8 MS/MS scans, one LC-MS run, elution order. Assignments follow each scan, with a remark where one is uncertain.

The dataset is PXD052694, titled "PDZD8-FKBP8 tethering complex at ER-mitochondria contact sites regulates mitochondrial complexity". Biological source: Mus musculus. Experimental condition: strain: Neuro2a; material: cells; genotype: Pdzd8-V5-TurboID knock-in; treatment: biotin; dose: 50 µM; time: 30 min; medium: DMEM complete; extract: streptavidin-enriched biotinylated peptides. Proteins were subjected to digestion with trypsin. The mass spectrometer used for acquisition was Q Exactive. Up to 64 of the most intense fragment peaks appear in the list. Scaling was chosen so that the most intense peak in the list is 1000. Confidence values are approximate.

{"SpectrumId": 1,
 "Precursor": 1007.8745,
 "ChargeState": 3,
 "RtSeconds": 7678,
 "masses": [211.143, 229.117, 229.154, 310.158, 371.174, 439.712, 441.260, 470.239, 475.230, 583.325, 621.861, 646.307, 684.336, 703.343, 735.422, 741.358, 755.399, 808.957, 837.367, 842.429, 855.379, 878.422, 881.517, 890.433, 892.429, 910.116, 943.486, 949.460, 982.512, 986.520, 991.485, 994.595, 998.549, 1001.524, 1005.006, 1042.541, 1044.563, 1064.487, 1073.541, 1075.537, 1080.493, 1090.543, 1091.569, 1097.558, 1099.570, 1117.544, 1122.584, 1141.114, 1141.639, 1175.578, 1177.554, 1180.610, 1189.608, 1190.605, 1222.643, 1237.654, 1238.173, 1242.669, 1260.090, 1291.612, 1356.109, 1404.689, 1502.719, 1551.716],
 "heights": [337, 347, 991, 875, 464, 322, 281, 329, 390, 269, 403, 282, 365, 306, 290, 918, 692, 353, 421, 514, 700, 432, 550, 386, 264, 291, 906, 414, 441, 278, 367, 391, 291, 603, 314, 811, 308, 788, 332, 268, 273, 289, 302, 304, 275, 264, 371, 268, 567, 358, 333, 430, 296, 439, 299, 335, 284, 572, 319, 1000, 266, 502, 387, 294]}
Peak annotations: 684.336: y6 | 741.358: y7 | 878.422: y8 | 439.712: y8²⁺ | 949.460: y9 | 475.230: y9²⁺ | 1064.487: y10 | 1177.554: y11 | 1291.612: y12 | 646.307: y12²⁺ | 1404.689: y13 | 881.517: b9 | 441.260: b9²⁺ | 994.595: b10 | 621.861: b12²⁺ | 735.422: b14²⁺ | 808.957: b15²⁺ | 1237.654: b23²⁺ | 1005.006: y18-H2O²⁺ | 1097.558: y20-NH3²⁺ | 1001.524: prec-H2O³⁺
Best hit: APRVSVSLALFTLNFLNIDAHGHTAAER at M+1 - 0.90
Bond coverage: 13 of 27
Neutral mass: 3020.602 Da (M+1 peak)

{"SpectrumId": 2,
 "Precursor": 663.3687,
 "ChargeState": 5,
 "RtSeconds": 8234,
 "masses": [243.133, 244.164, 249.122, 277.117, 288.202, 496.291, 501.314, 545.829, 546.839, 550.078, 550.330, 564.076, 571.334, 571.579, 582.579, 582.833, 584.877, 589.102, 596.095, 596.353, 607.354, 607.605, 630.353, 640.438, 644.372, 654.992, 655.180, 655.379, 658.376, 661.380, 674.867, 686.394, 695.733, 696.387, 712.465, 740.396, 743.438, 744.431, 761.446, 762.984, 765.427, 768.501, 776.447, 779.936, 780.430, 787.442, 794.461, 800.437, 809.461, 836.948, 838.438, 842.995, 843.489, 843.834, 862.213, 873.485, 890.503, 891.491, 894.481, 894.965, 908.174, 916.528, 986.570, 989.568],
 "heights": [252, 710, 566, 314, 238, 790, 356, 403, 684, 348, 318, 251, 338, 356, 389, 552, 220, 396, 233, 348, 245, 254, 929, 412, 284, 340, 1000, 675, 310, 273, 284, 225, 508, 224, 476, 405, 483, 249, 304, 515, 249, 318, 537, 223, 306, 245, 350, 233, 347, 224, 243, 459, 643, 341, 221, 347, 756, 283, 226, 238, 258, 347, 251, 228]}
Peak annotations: 288.202: y2 | 658.376: y6 | 584.877: y10²⁺ | 712.465: y13²⁺ | 762.984: y14²⁺ | 842.995: y15²⁺ | 916.528: y16²⁺ | 277.117: b2 | 674.867: b12²⁺ | 740.396: b13²⁺ | 249.122: a2 | 843.489: y15²⁺+i
Best hit: FESILPRPHASIMFC(cam)TVGVLLRKLEAGIR at M+2 - 0.90
Bond coverage: 9 of 28
Protein's organism: Mus musculus
Neutral mass: 3311.807 Da (M+2 peak)

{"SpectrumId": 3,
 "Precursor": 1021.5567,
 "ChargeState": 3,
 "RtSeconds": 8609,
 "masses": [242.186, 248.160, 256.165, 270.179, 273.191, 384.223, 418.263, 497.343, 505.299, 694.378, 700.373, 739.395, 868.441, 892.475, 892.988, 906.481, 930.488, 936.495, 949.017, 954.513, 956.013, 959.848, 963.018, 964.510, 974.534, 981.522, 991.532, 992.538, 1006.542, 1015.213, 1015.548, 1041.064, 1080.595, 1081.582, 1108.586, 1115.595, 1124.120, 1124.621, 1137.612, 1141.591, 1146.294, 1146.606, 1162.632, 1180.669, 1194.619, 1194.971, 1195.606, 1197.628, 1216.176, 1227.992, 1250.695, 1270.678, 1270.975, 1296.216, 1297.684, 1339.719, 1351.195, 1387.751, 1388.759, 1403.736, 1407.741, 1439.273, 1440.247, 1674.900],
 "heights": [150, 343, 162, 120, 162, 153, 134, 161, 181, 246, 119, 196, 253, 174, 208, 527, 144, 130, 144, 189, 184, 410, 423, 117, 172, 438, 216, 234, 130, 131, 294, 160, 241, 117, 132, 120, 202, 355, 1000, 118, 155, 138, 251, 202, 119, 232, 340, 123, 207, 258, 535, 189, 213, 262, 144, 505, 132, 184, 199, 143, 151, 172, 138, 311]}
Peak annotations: 248.160: y2 | 418.263: y4 | 505.299: y5 | 739.395: y7 | 868.441: y8 | 981.522: y9 | 1080.595: y10 | 1137.612: y11 | 1250.695: y12 | 1387.751: y13 | 694.378: y13²⁺ | 974.534: y17²⁺ | 1124.120: y20²⁺ | 1180.669: y21²⁺ | 1216.176: y22²⁺ | 1296.216: y23²⁺ | 1339.719: y24²⁺ | 1403.736: y25²⁺ | 1439.273: y26²⁺ | 959.848: y26³⁺ | 256.165: b3 | 384.223: b4 | 1270.678: b12 | 1674.900: b15 | 906.481: b16²⁺ | 963.018: b17²⁺ | 991.532: b18²⁺ | 1041.064: b19²⁺ | 1197.628: b22²⁺ | 1351.195: b25²⁺ | 1407.741: b26²⁺ | 964.510: y9-NH3 | 1115.595: y20-NH3²⁺ | 954.513: b17-NH3²⁺ | 1015.213: prec-H2O³⁺ | 1015.548: prec-NH3³⁺ | 270.179: internal-LGV | 1124.621: y20²⁺+i | 1388.759: y13+i
Best hit: LAAQSC(cam)ALSLVRQLYHLGVIEAYSGLTK at M+1 - 0.99
Bond coverage: 21 of 27
Protein's organism: Mus musculus
Neutral mass: 3061.648 Da (M+1 peak)

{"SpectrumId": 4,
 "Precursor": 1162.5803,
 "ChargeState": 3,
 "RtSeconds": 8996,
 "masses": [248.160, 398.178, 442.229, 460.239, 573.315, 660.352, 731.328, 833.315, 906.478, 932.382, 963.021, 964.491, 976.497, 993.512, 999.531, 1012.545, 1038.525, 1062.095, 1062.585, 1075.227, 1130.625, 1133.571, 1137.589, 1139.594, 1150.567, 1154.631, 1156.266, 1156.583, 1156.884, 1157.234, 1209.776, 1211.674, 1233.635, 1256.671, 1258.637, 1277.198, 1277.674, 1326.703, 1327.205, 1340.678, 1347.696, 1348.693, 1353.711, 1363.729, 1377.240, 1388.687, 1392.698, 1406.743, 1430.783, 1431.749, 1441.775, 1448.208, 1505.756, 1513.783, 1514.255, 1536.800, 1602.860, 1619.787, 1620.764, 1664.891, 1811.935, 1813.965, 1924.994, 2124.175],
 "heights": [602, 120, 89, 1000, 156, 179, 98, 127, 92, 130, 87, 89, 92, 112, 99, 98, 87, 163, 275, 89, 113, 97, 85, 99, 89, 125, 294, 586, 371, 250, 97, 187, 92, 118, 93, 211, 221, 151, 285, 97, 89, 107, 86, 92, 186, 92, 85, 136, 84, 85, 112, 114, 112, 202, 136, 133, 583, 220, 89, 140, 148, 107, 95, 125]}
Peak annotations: 248.160: y2 | 460.239: y4 | 573.315: y5 | 906.478: y8 | 993.512: y9 | 1664.891: y15 | 1811.935: y16 | 963.021: y17²⁺ | 1012.545: y18²⁺ | 1062.095: y19²⁺ | 1211.674: y22²⁺ | 1277.198: y23²⁺ | 1326.703: y24²⁺ | 1377.240: y25²⁺ | 833.315: b7 | 932.382: b8 | 731.328: b13²⁺ | 442.229: y4-H2O | 976.497: y9-NH3 | 1448.208: b26-NH3²⁺ | 1156.266: prec-H2O³⁺ | 1156.583: prec-NH3³⁺ | 1327.205: y24²⁺+i
Best hit: EDEDDKTVMDLAVVLFETATLRSGYLLPDTK at M+1 - 0.90
Bond coverage: 14 of 30
Protein's organism: Mus musculus
Neutral mass: 3484.719 Da (M+1 peak)

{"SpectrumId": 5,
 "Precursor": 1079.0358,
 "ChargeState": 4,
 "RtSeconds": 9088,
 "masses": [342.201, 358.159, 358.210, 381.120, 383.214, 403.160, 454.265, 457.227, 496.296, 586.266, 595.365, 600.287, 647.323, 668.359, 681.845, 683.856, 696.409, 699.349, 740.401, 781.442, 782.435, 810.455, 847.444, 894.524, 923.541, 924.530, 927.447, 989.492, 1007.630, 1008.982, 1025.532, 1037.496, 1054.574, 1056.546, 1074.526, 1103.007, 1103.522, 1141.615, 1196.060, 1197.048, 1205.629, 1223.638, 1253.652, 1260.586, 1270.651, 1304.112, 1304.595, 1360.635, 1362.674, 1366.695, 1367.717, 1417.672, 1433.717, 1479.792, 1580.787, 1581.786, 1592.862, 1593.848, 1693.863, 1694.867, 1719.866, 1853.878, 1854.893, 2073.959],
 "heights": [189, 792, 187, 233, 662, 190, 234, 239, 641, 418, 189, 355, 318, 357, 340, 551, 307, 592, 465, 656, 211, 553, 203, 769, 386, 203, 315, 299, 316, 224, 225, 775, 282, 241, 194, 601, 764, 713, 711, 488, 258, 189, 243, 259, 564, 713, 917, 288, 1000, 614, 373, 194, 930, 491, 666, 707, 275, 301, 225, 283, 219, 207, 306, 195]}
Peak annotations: 383.214: y3 | 496.296: y4 | 595.365: y5 | 696.409: y6 | 810.455: y7 | 923.541: y8 | 1054.574: y9 | 1141.615: y10 | 1270.651: y11 | 1433.717: y12 | 1580.787: y13 | 1693.863: y14 | 847.444: y14²⁺ | 1853.878: y15 | 927.447: y15²⁺ | 1008.982: y16²⁺ | 2073.959: y17 | 1037.496: y17²⁺ | 1103.007: y18²⁺ | 1196.060: y19²⁺ | 1260.586: y20²⁺ | 1304.112: y21²⁺ | 1360.635: y22²⁺ | 989.492: y33⁴⁺ | 358.159: b3 | 457.227: b4 | 586.266: b5 | 699.349: b6 | 1366.695: b12 | 683.856: b12²⁺ | 1479.792: b13 | 740.401: b13²⁺ | 1592.862: b14 | 1253.652: y11-NH3 | 1074.526: prec-NH3⁴⁺ | 342.201: internal-VEL | 381.120: internal-GYC(cam) | 403.160: internal-SEW | 454.265: internal-PVEK | 668.359: internal-PVEKVD | 1581.786: y13+i | 1694.867: y14+i | 1854.893: y15+i
Best hit: VEEVELPVEKVDIIISEWMGYC(cam)LFYESMLNTVLHAR at M+1 - 0.99
Bond coverage: 26 of 35
Protein's organism: Mus musculus
Neutral mass: 4312.114 Da (M+1 peak)

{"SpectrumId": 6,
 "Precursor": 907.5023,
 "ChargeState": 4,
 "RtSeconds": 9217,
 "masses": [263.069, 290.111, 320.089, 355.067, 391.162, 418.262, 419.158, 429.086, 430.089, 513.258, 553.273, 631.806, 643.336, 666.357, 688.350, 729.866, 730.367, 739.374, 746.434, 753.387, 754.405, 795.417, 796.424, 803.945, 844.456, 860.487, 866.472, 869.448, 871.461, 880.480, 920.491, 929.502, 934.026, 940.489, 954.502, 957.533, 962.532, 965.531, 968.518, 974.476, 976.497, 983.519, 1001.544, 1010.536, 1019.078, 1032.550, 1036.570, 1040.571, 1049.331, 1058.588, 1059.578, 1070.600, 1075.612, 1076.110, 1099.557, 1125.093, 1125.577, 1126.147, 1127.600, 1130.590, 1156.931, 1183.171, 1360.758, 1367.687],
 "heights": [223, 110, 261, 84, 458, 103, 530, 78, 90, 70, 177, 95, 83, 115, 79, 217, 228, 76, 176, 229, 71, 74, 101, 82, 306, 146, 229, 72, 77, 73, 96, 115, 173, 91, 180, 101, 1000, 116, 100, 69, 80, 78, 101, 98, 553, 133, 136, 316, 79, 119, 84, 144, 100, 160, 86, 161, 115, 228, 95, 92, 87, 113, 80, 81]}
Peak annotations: 418.262: y4 | 746.434: y14²⁺ | 803.945: y15²⁺ | 860.487: y16²⁺ | 934.026: y17²⁺ | 962.532: y18²⁺ | 1019.078: y19²⁺ | 1075.612: y20²⁺ | 1126.147: y21²⁺ | 263.069: b2 | 320.089: b3 | 419.158: b4 | 631.806: b12²⁺ | 688.350: b13²⁺ | 795.417: b15²⁺ | 880.480: b17²⁺ | 1010.536: b19²⁺ | 983.519: b28³⁺ | 1032.550: b29³⁺ | 1360.758: y13-H2O | 729.866: b14-H2O²⁺ | 730.367: b14-NH3²⁺ | 871.461: b17-H2O²⁺ | 1001.544: b19-H2O²⁺ | 391.162: a4 | 1076.110: y20²⁺+i
Best hit: DM(ox)GVPDTKAAFLLTILGFIDIFARPTAGFITGLK at M+1 - 0.90
Bond coverage: 15 of 33
Protein's organism: Mus musculus
Neutral mass: 3625.980 Da (M+1 peak)

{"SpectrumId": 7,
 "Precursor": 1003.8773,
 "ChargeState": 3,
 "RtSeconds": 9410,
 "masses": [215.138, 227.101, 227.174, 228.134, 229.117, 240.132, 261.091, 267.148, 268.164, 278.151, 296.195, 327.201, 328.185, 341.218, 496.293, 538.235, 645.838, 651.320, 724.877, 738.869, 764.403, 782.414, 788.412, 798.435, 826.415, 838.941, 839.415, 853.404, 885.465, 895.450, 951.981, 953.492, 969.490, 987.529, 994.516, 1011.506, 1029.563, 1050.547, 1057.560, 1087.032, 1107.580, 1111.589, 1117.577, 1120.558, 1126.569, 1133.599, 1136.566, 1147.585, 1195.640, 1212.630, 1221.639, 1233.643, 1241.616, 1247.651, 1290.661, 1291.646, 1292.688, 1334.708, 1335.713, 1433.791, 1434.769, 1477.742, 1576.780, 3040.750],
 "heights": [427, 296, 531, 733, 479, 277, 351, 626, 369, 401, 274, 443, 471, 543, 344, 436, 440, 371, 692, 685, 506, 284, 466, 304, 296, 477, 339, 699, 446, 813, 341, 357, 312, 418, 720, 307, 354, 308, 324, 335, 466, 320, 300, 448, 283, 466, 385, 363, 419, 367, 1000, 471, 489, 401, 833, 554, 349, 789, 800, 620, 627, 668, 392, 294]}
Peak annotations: 278.151: y2 | 538.235: y4 | 651.320: y5 | 764.403: y6 | 895.450: y7 | 994.516: y8 | 1107.580: y9 | 1221.639: y10 | 1334.708: y11 | 1433.791: y12 | 853.404: b6 | 1120.558: b9 | 1233.643: b10 | 1290.661: b11 | 645.838: b11²⁺ | 738.869: b12²⁺ | 788.412: b13²⁺ | 885.465: b15-H2O²⁺ | 1292.688: b22-H2O²⁺ | 267.148: a2 | 268.164: internal-PGL | 327.201: internal-VIN | 341.218: internal-INL | 1335.713: y11+i
Best hit: FFC(cam)ELRPGLIGWVVINLVMLLMEMK at M+1 - 0.99
Bond coverage: 15 of 24
Protein's organism: Mus musculus
Neutral mass: 3008.610 Da (M+1 peak)

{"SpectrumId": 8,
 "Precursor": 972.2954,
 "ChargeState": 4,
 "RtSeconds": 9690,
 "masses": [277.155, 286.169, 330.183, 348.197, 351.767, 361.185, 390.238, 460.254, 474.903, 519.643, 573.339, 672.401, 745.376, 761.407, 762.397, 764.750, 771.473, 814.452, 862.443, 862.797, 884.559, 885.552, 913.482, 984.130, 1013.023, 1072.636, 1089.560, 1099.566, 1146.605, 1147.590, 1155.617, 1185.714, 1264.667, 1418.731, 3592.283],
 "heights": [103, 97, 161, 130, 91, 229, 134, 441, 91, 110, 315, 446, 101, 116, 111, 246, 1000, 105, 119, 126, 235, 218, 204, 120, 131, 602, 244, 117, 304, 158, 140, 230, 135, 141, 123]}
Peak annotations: 361.185: y3 | 460.254: y4 | 573.339: y5 | 672.401: y6 | 771.473: y7 | 884.559: y8 | 1072.636: y10 | 1185.714: y11 | 348.197: b3 | 762.397: b6 | 1013.023: b16²⁺ | 1155.617: b19²⁺ | 330.183: b3-H2O | 1146.605: b19-H2O²⁺ | 277.155: internal-LY | 390.238: internal-ILY
Best hit: ISFIN(deam)WPWTDFFRSLIATILYLITSIVVLVEGR at M+2 - 0.80; ISFINWPWTDFFRSLIATILYLITSIVVLVEGR at M+3 - 0.10
Protein's organism: Mus musculus
Neutral mass: 3885.152 Da (M+2 peak)